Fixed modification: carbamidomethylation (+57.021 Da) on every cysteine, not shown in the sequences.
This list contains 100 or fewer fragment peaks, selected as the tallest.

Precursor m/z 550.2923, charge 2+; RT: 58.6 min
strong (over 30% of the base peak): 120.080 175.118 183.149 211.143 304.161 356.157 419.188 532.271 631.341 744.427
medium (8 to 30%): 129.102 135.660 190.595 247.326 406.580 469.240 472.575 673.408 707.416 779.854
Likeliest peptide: (-17.03)-QFPLVIDER (high, 99%)
Chemical formula: C51H78N12O15; Theoretical neutral mass: 1098.5710 Da; Bonds covered: 6 of 8; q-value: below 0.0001; Observed mass: 1098.570 Da
Identified fragments:
120.080,immonium F
175.118,y1
183.149,internal PL-CO
211.143,internal PL
304.161,y2
356.157,b3
419.188,y3
469.240,b4
532.271,y4
631.341,y5
744.427,y6

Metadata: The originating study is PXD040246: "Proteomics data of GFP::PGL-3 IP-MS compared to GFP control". The analysed material came from Caenorhabditis elegans. The sample: material: embryos; treatment: heat stress (26 °C); extract: GFP-Trap immunoprecipitation. Enzyme: trypsin. The fragmentation method was HCD, and the measurements were made on Orbitrap Exploris 480.